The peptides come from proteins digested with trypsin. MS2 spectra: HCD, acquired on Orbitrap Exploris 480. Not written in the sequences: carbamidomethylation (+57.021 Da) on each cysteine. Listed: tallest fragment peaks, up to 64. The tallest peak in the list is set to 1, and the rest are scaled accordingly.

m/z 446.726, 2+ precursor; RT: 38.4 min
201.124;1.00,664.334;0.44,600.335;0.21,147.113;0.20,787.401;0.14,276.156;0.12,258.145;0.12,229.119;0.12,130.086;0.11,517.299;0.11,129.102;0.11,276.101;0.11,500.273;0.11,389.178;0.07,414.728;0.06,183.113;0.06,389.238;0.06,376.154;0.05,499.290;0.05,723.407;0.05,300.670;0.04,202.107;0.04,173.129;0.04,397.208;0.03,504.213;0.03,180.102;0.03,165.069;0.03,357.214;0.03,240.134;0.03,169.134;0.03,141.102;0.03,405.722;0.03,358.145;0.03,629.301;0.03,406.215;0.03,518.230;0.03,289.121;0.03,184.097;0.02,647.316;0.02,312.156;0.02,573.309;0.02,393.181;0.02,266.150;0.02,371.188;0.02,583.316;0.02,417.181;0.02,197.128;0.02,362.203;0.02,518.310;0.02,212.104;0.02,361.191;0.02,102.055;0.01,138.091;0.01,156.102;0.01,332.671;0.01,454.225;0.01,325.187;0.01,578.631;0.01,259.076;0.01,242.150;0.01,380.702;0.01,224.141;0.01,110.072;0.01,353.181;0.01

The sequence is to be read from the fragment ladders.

For precursor m/z 446.726 and charge 2+: neutral mass 891.437 Da.

Here is the y series, read from the C-terminus and starting from water plus a proton (19.018):
y1 147.113: +128.095 = K
y2 276.156: +129.043 = E
y3 389.238: +113.082 = L/I
y4 517.299: +128.061 = Q
y5 664.334: +147.035 = M(+15.99)
Between the last y ion and the whole peptide (MH+): 228.11 = possibly D + L/I, or E + V, or M + P

The b-ion series, read from the N-terminus, with a start of 1.007 (one proton):
b2 229.119: +228.112 = possibly D + L/I, or E + V, or M + P
b3 376.154: +147.035 = M(+15.99)
b4 504.213: +128.059 = Q
Going from the last b ion to the whole peptide (MH+ minus water): 370.22 = an unresolved gap

These singly charged ions give only part of the sequence: [228.112 Da]M(ox)QLEK. L stands for leucine or isoleucine, which have the same mass.

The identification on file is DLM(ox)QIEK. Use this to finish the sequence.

The gap of 228.112 is DL, calculated 228.111.
The peptide's calculated mass is 891.437 Da.

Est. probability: 0.99
Annotated peaks: 102.06: Imm-E; 129.10: y1-18; 130.09: y1-17; 147.11: y1; 201.12: a2; 229.12: b2; 242.15: int(QI); 258.15: y2-18; 276.10: int(M(ox)Q); 276.16: y2; 300.67: y5-64^2; 312.16: b3-64; 332.67: y5^2; 358.15: b3-18; 376.15: b3; 380.70: y6-17^2; 389.24: y3; 414.73: p-64^2; 499.29: y4-18; 500.27: y4-17; 504.21: b4; 517.30: y4; 518.23: int(M(ox)QIE); 600.34: y5-64; 664.33: y5